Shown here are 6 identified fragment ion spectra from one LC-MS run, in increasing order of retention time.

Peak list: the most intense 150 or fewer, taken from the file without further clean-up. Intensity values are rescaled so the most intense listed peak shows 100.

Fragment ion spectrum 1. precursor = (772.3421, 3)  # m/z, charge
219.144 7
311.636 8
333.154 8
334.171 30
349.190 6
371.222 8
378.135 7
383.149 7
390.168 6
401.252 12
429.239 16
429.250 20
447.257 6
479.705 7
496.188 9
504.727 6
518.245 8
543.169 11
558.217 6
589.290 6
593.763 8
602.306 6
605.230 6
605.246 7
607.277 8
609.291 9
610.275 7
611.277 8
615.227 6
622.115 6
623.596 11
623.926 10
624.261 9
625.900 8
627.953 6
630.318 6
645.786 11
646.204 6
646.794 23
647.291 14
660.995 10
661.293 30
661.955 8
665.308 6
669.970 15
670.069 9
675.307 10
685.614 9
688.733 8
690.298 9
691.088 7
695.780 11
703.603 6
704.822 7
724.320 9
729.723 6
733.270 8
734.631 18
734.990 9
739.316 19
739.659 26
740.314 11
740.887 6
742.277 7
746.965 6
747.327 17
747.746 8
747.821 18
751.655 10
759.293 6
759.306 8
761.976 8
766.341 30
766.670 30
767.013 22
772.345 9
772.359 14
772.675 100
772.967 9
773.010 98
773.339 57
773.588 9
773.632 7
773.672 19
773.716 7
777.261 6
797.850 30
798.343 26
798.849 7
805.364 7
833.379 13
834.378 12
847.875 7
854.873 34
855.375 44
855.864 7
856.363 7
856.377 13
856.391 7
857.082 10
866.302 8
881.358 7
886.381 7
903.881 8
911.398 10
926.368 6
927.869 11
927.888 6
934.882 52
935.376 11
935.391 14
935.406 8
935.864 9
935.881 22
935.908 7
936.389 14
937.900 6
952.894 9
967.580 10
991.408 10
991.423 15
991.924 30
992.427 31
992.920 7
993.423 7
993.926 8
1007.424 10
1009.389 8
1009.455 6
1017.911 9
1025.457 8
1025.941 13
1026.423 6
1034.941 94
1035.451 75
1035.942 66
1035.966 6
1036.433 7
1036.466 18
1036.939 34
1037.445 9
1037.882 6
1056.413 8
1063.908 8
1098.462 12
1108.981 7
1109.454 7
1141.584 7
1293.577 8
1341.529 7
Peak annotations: 665.308 y5; 333.154 y5 2+; 833.379 y7 +PA; 1007.424 y9 +SS; 646.794 y12 2+ +PTS; 747.327 y14 2+ +SN; 797.850 y15 2+ +T; 854.873 y16 2+ +N; 934.882 y17 2+ +C(cam); 991.423 y18 2+ +L; 1034.941 y19 2+ +S; 690.298 y19 3+; 739.316 y20 3+ +F; 334.171 b3 +VFS; 447.257 b4 +L; 607.277 b5 +C(cam); 926.368 y17-NH3 2+; 1025.941 y19-H2O 2+; 1026.423 y19-NH3 2+; 429.250 b4-H2O; 805.364 b7-NH3; 219.144 a2; 766.341 parent-H2O 3+; 772.345 parent 3+; 647.291 y12 2+ M+1; 766.670 parent-H2O 3+ M+1; 834.378 y7 M+1; 855.375 y16 2+ M+1; 935.376 y17 2+ M+1; 935.391 y17 2+ M+1; 991.924 y18 2+ M+1; 992.427 y18 2+ M+2; 992.920 y18 2+ M+3; 1035.451 y19 2+ M+1
Proposed peptide: VFSLC(cam)NTSNPTSSSPAHKDEH [0.90]
Bond coverage: 11 of 20; Precursor neutral mass: 2314.004 Da; Residues whose order the peaks leave open: S8-N9, P10-S12, P15-A16, H17-H21

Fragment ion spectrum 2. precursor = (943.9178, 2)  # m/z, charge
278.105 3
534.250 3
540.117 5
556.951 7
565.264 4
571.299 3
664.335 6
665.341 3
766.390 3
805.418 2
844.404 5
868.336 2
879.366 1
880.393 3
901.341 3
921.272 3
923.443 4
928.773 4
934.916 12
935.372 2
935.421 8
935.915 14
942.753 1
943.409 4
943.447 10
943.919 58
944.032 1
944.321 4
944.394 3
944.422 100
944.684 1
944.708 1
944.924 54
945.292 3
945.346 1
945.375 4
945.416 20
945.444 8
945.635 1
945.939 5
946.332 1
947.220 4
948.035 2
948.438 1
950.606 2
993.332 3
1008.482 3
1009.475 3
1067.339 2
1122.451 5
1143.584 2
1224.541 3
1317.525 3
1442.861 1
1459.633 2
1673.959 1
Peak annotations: 534.250 y4; 879.366 y7 +TED; 1122.451 y9 +GW; 1459.633 y12 +HVT; 565.264 b5; 664.335 b6 +V; 1008.482 b9 +TGW; 934.916 parent-H2O 2+; 943.919 parent 2+; 665.341 b6 M+1; 935.421 parent-H2O 2+ M+1; 935.915 parent-H2O 2+ M+2
Proposed peptide: EIGQHVTGWTEDEETR [0.90]
Bond coverage: 6 of 15; Precursor neutral mass: 1885.821 Da; Residues whose order the peaks leave open: E1-Q4, G8-W9, T10-D12, E13-R16

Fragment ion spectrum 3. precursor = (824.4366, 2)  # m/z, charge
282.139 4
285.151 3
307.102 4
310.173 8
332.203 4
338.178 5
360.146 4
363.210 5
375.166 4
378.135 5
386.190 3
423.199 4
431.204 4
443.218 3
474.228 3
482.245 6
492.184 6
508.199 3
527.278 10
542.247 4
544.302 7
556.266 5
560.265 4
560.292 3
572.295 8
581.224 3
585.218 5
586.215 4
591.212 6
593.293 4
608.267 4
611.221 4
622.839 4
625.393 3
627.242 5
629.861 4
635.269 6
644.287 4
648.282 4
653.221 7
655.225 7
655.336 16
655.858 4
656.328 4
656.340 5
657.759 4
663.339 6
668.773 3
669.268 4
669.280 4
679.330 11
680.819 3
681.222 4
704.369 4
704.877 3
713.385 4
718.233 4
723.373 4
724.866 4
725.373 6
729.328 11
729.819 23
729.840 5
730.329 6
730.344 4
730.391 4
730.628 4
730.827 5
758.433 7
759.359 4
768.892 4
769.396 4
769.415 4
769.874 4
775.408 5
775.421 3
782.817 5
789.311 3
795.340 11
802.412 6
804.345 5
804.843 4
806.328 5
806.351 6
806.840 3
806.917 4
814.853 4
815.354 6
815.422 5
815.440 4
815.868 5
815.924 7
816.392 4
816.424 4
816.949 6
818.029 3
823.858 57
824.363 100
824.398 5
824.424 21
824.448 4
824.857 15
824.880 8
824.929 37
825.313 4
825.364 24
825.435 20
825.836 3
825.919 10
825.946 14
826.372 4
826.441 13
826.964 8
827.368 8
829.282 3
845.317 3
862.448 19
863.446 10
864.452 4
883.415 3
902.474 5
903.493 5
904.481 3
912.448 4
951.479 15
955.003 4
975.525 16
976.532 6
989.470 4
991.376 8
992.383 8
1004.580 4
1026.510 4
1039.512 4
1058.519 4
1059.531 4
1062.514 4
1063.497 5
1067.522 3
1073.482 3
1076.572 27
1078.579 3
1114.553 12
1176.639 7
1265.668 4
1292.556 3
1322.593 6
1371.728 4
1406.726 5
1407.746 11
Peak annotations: 775.408 y7; 862.448 y8 +S; 975.525 y9 +I; 1076.572 y10 +T; 1406.726 y14; 572.295 b6; 1059.531 y10-NH3; 622.839 y12-H2O 2+; 282.139 b3-NH3; 655.336 b7-H2O; 656.328 b7-NH3; 769.415 b8-NH3; 544.302 a6; 815.440 parent-H2O 2+; 815.924 parent-NH3 2+; 360.146 int QGSS; 656.340 b7-H2O M+1; 816.424 parent-NH3 2+ M+1; 863.446 y8 M+1; 864.452 y8 M+2; 976.532 y9 M+1
Proposed peptide: LQGSSVTISTEDGLLK [0.90]
Bond coverage: 5 of 15; Precursor neutral mass: 1646.859 Da; Residues whose order the peaks leave open: L1-Q2, G3-V6, T10-K16

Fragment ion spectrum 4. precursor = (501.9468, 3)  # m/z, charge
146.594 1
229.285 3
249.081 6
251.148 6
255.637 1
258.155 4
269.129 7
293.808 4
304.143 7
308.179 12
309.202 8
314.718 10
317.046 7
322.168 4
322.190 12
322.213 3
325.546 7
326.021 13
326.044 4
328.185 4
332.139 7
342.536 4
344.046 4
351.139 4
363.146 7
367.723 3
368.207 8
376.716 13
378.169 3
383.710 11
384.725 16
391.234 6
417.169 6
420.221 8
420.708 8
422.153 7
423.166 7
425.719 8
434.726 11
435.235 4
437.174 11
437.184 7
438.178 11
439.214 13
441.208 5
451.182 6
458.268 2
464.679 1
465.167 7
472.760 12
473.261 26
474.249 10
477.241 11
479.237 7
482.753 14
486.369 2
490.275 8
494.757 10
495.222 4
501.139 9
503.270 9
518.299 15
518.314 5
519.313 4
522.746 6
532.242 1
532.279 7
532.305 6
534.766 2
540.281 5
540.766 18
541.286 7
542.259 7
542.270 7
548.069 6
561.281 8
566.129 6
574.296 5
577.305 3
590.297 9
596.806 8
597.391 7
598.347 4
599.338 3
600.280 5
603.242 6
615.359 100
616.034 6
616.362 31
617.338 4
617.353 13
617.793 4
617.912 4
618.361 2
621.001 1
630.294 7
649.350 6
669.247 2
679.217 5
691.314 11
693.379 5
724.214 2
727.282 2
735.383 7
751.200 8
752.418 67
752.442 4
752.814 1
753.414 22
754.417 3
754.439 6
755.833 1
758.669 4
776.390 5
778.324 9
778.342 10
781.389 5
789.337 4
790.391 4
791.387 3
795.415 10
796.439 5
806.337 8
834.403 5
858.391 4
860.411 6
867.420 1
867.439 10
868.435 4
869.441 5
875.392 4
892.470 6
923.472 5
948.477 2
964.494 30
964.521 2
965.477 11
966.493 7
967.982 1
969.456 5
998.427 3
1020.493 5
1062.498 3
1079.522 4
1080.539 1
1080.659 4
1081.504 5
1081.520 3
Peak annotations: 518.314 y4; 615.359 y5 +P; 308.179 y5 2+; 376.716 y6 2+ +H; 867.439 y7 +D; 964.494 y8 +P; 482.753 y8 2+; 1079.522 y9 +D; 596.806 y10 2+ +L; 752.418 b7; 251.148 y4-NH3 2+; 735.383 y6-NH3; 368.207 y6-NH3 2+; 425.719 y7-NH3 2+; 474.249 y8-NH3 2+; 1062.498 y9-NH3; 328.185 int VLD; 465.167 int DPDH; 479.237 int HPLM; 691.314 int PDHPLM; 616.362 y5 M+1; 868.435 y7 M+1
Proposed peptide: LVVLDPDHPLMVR [0.99]
Bond coverage: 7 of 12; Precursor neutral mass: 1502.819 Da; Residues whose order the peaks leave open: L1-V3, L10-R13

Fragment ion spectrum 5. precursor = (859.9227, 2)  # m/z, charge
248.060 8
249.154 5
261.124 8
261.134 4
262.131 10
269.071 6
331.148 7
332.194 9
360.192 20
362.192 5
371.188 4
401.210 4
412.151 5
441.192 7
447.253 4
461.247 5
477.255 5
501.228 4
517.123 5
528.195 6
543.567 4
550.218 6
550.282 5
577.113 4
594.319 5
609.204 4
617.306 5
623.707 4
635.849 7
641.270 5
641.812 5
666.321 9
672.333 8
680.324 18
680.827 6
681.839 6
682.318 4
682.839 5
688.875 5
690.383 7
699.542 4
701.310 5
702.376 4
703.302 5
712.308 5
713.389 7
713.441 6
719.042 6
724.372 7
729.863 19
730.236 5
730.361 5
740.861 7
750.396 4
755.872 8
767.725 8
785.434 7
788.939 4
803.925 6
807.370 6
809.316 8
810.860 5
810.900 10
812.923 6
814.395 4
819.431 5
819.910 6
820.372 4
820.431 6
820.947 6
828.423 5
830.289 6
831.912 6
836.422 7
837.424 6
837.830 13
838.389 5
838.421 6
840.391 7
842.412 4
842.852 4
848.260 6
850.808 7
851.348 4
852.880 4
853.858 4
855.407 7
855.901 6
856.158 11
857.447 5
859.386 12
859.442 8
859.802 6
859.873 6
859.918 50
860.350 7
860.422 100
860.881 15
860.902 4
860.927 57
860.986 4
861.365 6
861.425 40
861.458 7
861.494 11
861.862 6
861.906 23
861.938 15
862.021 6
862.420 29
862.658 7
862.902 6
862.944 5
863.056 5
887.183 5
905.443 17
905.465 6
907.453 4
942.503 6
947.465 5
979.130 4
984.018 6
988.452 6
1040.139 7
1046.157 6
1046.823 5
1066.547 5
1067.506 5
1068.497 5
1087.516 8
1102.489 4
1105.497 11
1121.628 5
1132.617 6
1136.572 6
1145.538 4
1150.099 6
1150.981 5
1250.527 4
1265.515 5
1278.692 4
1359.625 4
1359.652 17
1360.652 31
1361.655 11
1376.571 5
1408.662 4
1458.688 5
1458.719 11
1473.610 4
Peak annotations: 447.253 y4; 905.443 y8; 1359.652 y12; 680.324 y12 2+; 1458.719 y13 +V; 729.863 y13 2+; 261.124 b2 +LM(ox); 360.192 b3 +V; 701.310 b6 +PED; 814.395 b7 +I; 750.396 b7-CH4SO; 837.424 b8-CH4SO; 332.194 a3; 859.918 parent 2+; 680.827 y12 2+ M+1; 730.361 y13 2+ M+1; 838.421 b8-CH4SO M+1; 860.422 parent 2+ M+1; 860.927 parent 2+ M+2; 861.425 parent 2+ M+3
Proposed peptide: LM(ox)VPEDISELETAQK [0.90]
Bond coverage: 5 of 14; Precursor neutral mass: 1717.831 Da; Residues whose order the peaks leave open: L1-M2, P4-D6, S8-E11, T12-K15

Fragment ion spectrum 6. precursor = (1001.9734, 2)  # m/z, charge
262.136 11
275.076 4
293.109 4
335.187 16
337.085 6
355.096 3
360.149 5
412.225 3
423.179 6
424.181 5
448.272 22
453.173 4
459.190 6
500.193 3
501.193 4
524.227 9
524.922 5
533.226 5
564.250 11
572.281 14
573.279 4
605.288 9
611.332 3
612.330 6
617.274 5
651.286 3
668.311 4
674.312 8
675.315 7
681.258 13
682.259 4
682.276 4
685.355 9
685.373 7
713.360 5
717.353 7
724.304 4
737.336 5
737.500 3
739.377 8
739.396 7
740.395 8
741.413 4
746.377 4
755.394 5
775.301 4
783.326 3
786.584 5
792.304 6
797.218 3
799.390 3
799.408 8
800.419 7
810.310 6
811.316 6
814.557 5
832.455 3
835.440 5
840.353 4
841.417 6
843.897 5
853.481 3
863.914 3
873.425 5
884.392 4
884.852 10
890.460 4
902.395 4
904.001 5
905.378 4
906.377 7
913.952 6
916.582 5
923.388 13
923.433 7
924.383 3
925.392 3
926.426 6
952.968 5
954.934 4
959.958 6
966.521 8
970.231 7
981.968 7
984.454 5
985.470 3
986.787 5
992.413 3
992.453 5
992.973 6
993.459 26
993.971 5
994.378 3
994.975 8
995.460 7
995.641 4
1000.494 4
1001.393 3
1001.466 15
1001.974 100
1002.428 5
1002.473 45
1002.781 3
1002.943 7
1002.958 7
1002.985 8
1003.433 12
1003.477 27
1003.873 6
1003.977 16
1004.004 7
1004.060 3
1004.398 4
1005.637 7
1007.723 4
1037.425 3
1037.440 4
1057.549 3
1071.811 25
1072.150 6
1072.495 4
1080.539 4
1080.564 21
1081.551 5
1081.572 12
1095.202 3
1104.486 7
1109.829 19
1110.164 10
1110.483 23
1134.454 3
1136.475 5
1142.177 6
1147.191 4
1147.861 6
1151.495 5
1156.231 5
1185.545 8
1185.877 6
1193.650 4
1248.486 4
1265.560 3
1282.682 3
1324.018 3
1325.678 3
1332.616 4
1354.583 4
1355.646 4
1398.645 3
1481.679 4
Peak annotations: 335.187 y3 +TSK; 448.272 y4 +I; 611.332 y5 +Y; 739.396 y6 +Q; 966.521 y8 +NI; 1080.564 y9 +N; 1193.650 y10 +I; 423.179 b4; 681.258 b6 +EE; 810.310 b7 +E; 923.388 b8 +I; 1037.440 b9 +N; 1151.495 b10 +N; 835.440 y7-NH3; 717.353 y12-H2O 2+; 863.914 y14-NH3 2+; 913.952 y15-H2O 2+; 792.304 b7-H2O; 905.378 b8-H2O; 1134.454 b10-NH3; 992.973 parent-H2O 2+; 993.459 parent-NH3 2+; 1001.974 parent 2+; 682.259 b6 M+1; 811.316 b7 M+1; 924.383 b8 M+1; 925.392 b8 M+2; 1002.473 parent 2+ M+1; 1081.572 y9 M+1
Proposed peptide: GTTYEEEINNIQYITSK [0.99]
Bond coverage: 10 of 16; Precursor neutral mass: 2001.932 Da; Residues whose order the peaks leave open: G1-Y4, T15-K17

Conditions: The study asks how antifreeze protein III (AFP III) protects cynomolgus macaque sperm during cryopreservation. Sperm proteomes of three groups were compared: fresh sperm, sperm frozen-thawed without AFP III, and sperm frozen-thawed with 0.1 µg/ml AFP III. Conditions of this sample: organism: Macaca fascicularis; material: sperm. Protease used: trypsin. The instrument in this experiment was timsTOF Pro.